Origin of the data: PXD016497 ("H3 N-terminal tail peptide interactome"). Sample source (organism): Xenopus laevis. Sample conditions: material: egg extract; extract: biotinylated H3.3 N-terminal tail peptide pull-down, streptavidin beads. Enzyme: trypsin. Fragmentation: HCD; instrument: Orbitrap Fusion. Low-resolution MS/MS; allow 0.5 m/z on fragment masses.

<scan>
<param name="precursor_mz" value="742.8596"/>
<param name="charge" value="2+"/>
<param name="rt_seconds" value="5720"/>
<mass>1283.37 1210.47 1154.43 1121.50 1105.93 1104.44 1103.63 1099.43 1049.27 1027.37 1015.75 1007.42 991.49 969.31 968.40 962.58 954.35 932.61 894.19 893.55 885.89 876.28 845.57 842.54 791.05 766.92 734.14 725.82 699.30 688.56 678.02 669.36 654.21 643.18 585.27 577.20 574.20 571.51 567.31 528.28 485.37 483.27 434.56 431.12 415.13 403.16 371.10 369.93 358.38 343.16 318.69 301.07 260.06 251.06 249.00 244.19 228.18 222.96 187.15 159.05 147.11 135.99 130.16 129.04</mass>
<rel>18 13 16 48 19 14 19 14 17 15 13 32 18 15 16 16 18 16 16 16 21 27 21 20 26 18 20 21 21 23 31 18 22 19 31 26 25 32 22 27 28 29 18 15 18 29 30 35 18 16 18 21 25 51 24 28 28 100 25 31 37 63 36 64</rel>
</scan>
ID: SYLNMDAIMDAIK
Chance of being right: 0.99
Modified residues: none; Monoisotopic mass: 1483.7051 Da; Backbone bonds with an ion: 9 of 12; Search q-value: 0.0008; Taxon: Xenopus laevis; Precursor neutral mass: 1483.705 Da
Annotated peaks:
y1-H2O	129.04
Y immonium	135.99
y1	147.11
a2	222.96
b2	251.06
y2	260.06
y5	577.20
y12++	699.30
y8	876.28
y9	1007.42
y10	1121.50
b10	1154.43